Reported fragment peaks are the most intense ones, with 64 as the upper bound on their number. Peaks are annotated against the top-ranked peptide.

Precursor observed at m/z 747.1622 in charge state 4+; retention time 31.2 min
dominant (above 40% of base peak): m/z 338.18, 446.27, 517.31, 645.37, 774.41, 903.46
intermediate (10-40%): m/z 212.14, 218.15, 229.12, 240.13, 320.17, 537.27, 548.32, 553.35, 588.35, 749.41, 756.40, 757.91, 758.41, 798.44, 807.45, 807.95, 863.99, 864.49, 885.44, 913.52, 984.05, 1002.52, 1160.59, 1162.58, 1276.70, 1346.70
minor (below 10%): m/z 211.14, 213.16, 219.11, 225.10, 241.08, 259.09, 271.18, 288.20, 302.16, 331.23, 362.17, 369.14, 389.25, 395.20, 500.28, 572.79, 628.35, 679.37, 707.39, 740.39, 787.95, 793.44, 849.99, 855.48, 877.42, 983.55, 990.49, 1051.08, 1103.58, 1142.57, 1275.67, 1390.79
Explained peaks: y2 288.20, y3 389.25, y4 446.27, y5 517.31, y6 588.35, y8 774.41, y9 903.46, y10 1002.52, y11 1103.58, y12 1160.59, b3 338.18, b5 548.32, b6 645.37, b12^2 707.39, b13^2 757.91, b14^2 807.45, b15^2 863.99, b16^2 913.52, b17^3 628.35, y2-17 271.18, y5-17 500.28, y8-18 756.40, y9-18 885.44, y12-18 1142.57, b3-18 320.17, b13-17^2 749.41, b14-18^2 798.44, b15-17^2 855.48, b18-18^2 983.55, b18-17^2 984.05, PL internal 211.14, VL internal 213.16, SH internal 225.10, VE internal 229.12, EE-18 internal 241.08, EE internal 259.09, b13^2 iso1 758.41, b14^2 iso1 807.95, b15^2 iso1 864.49
Possible peptides:
  ISHPLPFHLK(+57.02)EGTVLVGTVEEGAAGTLR - 35%
  ISHPLPFH(+57.02)LKEGTVLVGTVEEGAAGTLR - 30%
  ISHPLPFHLKE(+57.02)GTVLVGTVEEGAAGTLR - 10%
  none of these - 25%
Positional isomers that this scan does not fully resolve.
Measured neutral mass: 2984.620 Da

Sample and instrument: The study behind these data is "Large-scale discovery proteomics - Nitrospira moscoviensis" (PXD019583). Biological source: Nitrospira moscoviensis. Recorded for this sample: strain: M-1; genome: NZ_CP011801.1; material: cells; medium: NOB mineral salts medium with nitrite; setting: membrane bioreactor, steady state; extract: membrane protein fraction (DDM solubilised). Digestion was done with trypsin. MS used: Q Exactive.